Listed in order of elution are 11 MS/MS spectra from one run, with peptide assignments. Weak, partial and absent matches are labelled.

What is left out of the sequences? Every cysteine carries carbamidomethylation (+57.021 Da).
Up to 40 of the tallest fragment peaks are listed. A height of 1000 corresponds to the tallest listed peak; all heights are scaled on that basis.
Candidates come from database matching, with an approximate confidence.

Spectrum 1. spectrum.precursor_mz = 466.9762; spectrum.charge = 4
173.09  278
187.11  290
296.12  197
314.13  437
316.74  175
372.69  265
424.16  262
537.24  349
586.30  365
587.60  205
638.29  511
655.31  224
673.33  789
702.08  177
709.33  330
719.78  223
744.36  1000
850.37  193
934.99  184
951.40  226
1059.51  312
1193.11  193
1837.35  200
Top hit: ATGNHDIPTDVASTNSHK
Assignment confidence: 90%
Identified fragments: 744.36 (y7), 673.33 (y6), 314.13 (internal PTD), 586.30 (y5), 709.33 (b7), 1059.51 (y10), 173.09 (b2), 372.69 (y7(2+)), 424.16 (internal GNHD), 655.31 (y6-H2O), 296.12 (internal PTD-H2O)

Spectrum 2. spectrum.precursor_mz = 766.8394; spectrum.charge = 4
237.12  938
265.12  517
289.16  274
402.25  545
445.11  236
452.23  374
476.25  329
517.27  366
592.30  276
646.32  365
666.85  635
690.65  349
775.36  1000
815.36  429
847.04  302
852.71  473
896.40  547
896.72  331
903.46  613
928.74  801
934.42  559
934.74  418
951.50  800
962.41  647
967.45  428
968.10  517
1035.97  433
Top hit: YTNNQNMEHNENNETTNIKEEDLNR
Assignment confidence: 90%
Identified fragments: 775.36 (y6), 237.12 (a2), 666.85 (y11(2+)), 903.46 (y7), 402.25 (y3), 265.12 (b2), 815.36 (y20(3+)), 452.23 (y7(2+)), 517.27 (y4), 646.32 (y5), 690.65 (y17(3+)), 289.16 (y2)

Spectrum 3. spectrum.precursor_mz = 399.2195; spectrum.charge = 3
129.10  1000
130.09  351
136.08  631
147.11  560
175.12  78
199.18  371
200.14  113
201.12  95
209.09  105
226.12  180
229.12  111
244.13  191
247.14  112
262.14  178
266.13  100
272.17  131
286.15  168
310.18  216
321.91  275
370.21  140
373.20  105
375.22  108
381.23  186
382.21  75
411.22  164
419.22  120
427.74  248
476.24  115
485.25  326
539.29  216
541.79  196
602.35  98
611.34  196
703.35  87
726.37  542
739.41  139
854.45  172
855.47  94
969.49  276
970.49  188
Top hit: TQNLHNIIDK
Assignment confidence: 99%
Identified fragments: 129.10 (y1-H2O), 147.11 (y1), 130.09 (y1-NH3), 539.29 (y9-NH3(2+)), 244.13 (y2-H2O), 262.14 (y2), 370.21 (y6(2+)), 739.41 (y6), 375.22 (y3), 602.35 (y5)

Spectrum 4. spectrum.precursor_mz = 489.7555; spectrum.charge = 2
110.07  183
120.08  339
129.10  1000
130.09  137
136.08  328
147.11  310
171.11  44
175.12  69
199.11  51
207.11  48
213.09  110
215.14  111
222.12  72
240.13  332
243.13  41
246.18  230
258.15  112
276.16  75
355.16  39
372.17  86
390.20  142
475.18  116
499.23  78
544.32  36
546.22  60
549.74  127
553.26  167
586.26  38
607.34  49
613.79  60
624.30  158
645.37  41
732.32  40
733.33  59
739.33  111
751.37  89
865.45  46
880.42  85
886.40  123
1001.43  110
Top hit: FSHFVDVK
Assignment confidence: 90%
Identified fragments: 129.10 (y1-H2O), 120.08 (imm(F)), 147.11 (y1), 246.18 (y2), 110.07 (imm(H)), 130.09 (y1-NH3), 372.17 (b3), 499.23 (internal HFVD), 733.33 (b6), 607.34 (y5), 207.11 (a2)

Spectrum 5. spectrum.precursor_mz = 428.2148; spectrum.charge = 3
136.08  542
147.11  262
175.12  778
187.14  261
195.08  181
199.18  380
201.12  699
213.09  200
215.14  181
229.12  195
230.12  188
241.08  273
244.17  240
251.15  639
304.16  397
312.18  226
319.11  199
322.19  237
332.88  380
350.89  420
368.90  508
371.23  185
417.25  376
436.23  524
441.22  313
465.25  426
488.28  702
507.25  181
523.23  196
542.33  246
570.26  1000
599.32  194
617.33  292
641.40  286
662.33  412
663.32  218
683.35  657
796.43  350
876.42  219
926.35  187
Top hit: EEDILLEEHR
Assignment confidence: 99%
Identified fragments: 570.26 (y4), 175.12 (y1), 683.35 (y5), 796.43 (y6), 441.22 (y3), 241.08 (b2-H2O), 312.18 (y2)

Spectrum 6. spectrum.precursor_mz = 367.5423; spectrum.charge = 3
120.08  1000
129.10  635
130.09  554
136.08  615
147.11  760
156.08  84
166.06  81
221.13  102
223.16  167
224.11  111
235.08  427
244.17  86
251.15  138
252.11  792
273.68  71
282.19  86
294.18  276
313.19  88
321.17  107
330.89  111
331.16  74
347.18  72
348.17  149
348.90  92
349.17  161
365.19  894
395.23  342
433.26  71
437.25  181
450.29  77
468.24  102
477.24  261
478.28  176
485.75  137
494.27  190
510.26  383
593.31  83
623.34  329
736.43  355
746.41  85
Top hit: INHIIDTFK
Assignment confidence: 99%
Identified fragments: 120.08 (imm(F)), 365.19 (b3), 252.11 (internal NH), 147.11 (y1), 129.10 (y1-H2O), 130.09 (y1-NH3), 510.26 (y4), 736.43 (y6), 395.23 (y3), 623.34 (y5), 294.18 (y2), 494.27 (y8(2+)), 437.25 (y7(2+)), 478.28 (b4), 223.16 (internal HI-CO), 348.17 (b3-NH3), 251.15 (internal HI), 485.75 (y8-NH3(2+)), 224.11 (internal NH-CO), 450.29 (a4), 347.18 (b3-H2O)

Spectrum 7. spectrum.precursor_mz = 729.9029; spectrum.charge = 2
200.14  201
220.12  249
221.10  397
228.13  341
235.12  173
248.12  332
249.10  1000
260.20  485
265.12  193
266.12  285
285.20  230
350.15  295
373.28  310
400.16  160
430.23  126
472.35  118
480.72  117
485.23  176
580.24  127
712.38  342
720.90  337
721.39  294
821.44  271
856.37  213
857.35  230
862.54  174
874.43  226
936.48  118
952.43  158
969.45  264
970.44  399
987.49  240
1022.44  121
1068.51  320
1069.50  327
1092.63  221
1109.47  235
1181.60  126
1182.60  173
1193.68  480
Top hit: QHTTEYNLVLIK
Assignment confidence: 99%
Identified fragments: 249.10 (b2-NH3), 260.20 (y2), 1193.68 (y10), 228.13 (internal NL), 720.90 (prec-H2O(2+)), 248.12 (b2-H2O), 1069.50 (b9-NH3), 1068.51 (b9-H2O), 373.28 (y3), 350.15 (b3-NH3), 721.39 (prec-NH3(2+)), 266.12 (b2), 969.45 (b8-H2O), 1092.63 (y9), 856.37 (b7-H2O), 200.14 (internal NL-CO), 862.54 (y7), 1182.60 (b10-H2O iso1), 580.24 (b5-NH3), 1181.60 (b10-H2O), 472.35 (y4)

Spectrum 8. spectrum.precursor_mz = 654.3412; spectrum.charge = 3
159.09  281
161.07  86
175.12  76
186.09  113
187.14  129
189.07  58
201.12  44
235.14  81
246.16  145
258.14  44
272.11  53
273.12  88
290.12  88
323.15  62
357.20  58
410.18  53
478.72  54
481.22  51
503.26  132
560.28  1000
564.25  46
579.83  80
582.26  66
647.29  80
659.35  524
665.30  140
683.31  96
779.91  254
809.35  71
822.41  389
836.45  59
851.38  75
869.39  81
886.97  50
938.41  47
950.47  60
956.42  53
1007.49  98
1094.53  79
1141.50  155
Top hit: GMTIGIDDVRPSQTLTEK
Assignment confidence: 60%
Identified fragments: 779.91 (y14(2+)), 290.12 (b3), 161.07 (a2), 579.83 (y10(2+)), 836.45 (y15(2+)), 189.07 (b2), 272.11 (b3-H2O), 886.97 (y16(2+)), 258.14 (y2-H2O)
Looks chimeric with: NAHSATTWSGQYVGGAEAR, 3+, precursor 654.97. Ions: 175.12 (y1), 186.09 (b2), 246.16 (y2), 323.15 (b3), 410.18 (b4), 481.22 (b5), 503.26 (y5), 560.28 (y6), 582.26 (b6), 659.35 (y7), 683.31 (b7), 822.41 (y8), 869.39 (b8), 950.47 (y9), 1007.49 (y10), 1141.50 (b11)

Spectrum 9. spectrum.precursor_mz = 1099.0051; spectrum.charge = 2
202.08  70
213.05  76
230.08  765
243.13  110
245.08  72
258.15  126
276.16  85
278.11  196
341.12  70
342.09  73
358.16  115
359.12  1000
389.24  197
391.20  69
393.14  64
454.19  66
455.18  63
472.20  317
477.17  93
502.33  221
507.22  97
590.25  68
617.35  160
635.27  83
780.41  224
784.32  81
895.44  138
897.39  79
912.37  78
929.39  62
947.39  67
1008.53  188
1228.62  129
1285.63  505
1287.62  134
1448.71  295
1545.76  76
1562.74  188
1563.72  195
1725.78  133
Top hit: NDELYNYGGYLDYDIIEK
Assignment confidence: 99%
Identified fragments: 359.12 (b3), 230.08 (b2), 1285.63 (y11), 472.20 (b4), 1448.71 (y12), 780.41 (y6), 502.33 (y4), 389.24 (y3), 278.11 (internal YN), 1562.74 (y13), 1008.53 (y8), 617.35 (y5), 895.44 (y7), 1725.78 (y14), 1228.62 (y10), 258.15 (y2-H2O), 358.16 (internal DEL), 243.13 (internal EL), 276.16 (y2), 635.27 (b5), 912.37 (b7), 213.05 (b2-NH3), 342.09 (b3-NH3), 245.08 (internal DE), 202.08 (a2), 341.12 (b3-H2O), 391.20 (internal LYN), 454.19 (b4-H2O), 455.18 (b4-NH3)

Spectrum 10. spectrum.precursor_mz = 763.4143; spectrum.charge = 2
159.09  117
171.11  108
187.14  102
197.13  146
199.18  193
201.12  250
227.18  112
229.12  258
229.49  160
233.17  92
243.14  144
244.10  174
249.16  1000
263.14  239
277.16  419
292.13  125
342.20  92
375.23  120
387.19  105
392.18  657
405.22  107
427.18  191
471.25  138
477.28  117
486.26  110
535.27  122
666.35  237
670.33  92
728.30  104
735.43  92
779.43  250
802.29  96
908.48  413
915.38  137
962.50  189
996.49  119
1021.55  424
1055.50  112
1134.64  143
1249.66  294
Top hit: YLDIIEIYQVEK
Assignment confidence: 99%
Identified fragments: 249.16 (a2), 392.18 (b3), 1021.55 (y8), 277.16 (b2), 908.48 (y7), 1249.66 (y10), 229.12 (internal LD), 779.43 (y6), 201.12 (internal LD-CO), 666.35 (y5), 199.18 (internal II-CO), 243.14 (internal IE), 1134.64 (y9), 292.13 (internal YQ), 375.23 (y3), 227.18 (internal II), 405.22 (internal IYQ)

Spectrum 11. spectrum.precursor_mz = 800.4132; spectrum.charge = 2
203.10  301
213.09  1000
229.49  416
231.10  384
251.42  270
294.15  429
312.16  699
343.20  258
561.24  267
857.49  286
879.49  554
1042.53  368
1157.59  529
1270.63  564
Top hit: ETVLDYYIDDIIK
Assignment confidence: 90%
Identified fragments: 213.09 (b2-H2O), 312.16 (b3-H2O), 1270.63 (y10), 879.49 (y7), 1157.59 (y9), 231.10 (b2), 1042.53 (y8), 203.10 (a2)

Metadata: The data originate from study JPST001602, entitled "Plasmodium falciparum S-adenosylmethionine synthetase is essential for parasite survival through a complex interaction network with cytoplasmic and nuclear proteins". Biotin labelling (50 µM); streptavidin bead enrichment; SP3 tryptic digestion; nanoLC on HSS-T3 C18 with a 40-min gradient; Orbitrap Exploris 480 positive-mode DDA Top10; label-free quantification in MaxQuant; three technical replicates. Conditions of this sample: organism: Plasmodium falciparum; strain: NF54; extract: streptavidin pull-down of biotinylated proteins; method: nanoLC-MS/MS Orbitrap Exploris 480 DDA positive mode. Proteolysis was carried out with trypsin. Fragmentation method: HCD.